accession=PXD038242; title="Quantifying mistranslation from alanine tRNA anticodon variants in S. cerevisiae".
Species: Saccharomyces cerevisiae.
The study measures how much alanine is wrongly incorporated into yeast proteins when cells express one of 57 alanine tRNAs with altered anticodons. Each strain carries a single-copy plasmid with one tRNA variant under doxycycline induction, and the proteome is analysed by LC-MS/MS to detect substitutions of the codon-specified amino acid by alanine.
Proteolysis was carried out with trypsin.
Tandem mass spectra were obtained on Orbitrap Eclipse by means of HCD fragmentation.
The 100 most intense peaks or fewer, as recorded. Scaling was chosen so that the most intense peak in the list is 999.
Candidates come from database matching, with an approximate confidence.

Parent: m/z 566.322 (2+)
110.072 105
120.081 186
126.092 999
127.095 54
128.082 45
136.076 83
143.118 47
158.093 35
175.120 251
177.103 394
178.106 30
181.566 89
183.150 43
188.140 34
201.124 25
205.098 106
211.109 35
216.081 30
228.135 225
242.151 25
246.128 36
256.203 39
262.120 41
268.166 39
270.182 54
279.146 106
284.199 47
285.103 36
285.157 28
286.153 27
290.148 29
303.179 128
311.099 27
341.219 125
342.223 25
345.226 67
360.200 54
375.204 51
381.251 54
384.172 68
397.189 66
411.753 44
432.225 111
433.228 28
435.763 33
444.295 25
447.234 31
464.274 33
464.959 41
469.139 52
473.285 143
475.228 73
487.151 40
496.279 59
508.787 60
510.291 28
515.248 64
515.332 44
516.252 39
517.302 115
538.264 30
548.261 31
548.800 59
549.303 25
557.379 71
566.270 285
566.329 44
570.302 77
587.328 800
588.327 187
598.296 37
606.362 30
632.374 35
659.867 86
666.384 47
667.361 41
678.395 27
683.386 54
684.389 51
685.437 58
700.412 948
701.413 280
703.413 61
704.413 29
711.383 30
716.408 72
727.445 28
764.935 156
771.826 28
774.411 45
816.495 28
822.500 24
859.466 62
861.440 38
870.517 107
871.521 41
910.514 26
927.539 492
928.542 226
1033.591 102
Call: GFGK[Acetyl]INK[Acetyl]QR
Reliability: fairly confident
PTMs: acetylation on K4 and acetylation on K7
Molecular formula: C50H82N16O14
Calculated mass: 1130.6196 Da
Matched intensity: 65%
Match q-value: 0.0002
Measured neutral mass: 1130.629 Da
Order not fixed by the main ion series: G1-F2
Fragment annotation:
F immonium	120.081
K(ac)-NH3 immonium	126.092
K(ac)-NH3 immonium 13C	127.095
K(ac) immonium	143.118
y1-NH3	158.093
y1	175.120
a2	177.103
a2 13C	178.106
b2	205.098
internal GK[Acetyl]	228.135
internal K[Acetyl]I-CO	256.203
b3	262.120
internal K[Acetyl]I	284.199
internal NK[Acetyl]	285.157
y2-NH3	286.153
y2	303.179
internal GK[Acetyl]I	341.219
internal GK[Acetyl]I 13C	342.223
internal FGK[Acetyl]	375.204
b4	432.225
b4 13C	433.228
y6++	435.763
y7++	464.274
y3	473.285
y4-NH3	570.302
y4	587.328
y4 13C	588.327
y5-NH3	683.386
y5	700.412
y5 13C	701.413
y6	870.517
y6 13C	871.521
y7-NH3	910.514
y7	927.539
y7 13C	928.542